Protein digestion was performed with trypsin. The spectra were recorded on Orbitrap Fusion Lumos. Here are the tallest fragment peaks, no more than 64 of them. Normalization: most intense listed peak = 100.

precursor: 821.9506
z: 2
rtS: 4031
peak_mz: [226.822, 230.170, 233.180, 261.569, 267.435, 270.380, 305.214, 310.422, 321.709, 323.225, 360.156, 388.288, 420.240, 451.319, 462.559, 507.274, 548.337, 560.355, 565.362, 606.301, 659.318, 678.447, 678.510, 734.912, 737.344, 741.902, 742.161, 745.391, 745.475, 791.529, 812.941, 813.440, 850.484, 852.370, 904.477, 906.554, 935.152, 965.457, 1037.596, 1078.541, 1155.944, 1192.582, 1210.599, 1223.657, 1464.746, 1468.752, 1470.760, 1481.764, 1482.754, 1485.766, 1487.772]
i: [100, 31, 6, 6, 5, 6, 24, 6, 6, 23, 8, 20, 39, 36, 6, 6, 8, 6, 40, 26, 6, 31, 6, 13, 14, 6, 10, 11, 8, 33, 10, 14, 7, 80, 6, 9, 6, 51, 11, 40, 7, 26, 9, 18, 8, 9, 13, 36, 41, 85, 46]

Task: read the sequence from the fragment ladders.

The precursor has m/z 821.9506 and charge 2+, which gives a neutral mass of 1641.887 Da.

y ladder from the C-terminus, baseline water + proton = 19.018:
y1 451.319: +432.301 = K(+304.21)
y2 565.362: +114.043 = N
y3 678.447: +113.085 = L/I
y4 791.529: +113.082 = L/I
y5 906.554: +115.025 = D
y6 1037.596: +131.042 = M
y ion 1223.657: +186.061 = a gap (could be W, or A + D, or E + G, in either order)
Remaining mass between the last y ion and MH+: 419.24 = D with the terminal +304.21

b series (read from the N-terminus; start 1.007, a proton):
b1 420.240: +419.233 = D with the terminal +304.21
b ion 606.301: +186.061 = a gap (could be W, or A + D, or E + G, in either order)
b ion 737.344: +131.043 = M
b ion 852.370: +115.026 = D
b ion 965.457: +113.087 = L/I
b ion 1078.541: +113.084 = L/I
b ion 1192.582: +114.041 = N
Step from the final b ion to the whole peptide (MH+ - H2O): 432.30 = K(+304.21)

Combined: (tmtpro)-D<186.061>MDLLNK(tmtpro). These steps give only the mass of each gap. Each L may be isoleucine.

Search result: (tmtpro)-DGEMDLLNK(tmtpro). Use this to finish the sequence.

GE weighs 186.064, for the gap of 186.061.
Its calculated mass is 1641.889 Da, and the precursor gives 1641.887.

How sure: secure
Ions assigned: tag ion (305.214), int(MDL) (360.156), b1 (420.240), y1 (451.319), y2-NH3 (548.337), y2 (565.362), b3 (606.301), y3 (678.447), b4 (737.344), y4 (791.529), prec-H2O++ (812.941), prec-NH3++ (813.440), b5 (852.370), y5 (906.554), b6 (965.457), y6 (1037.596), b7 (1078.541), b8 (1192.582), y8 (1223.657)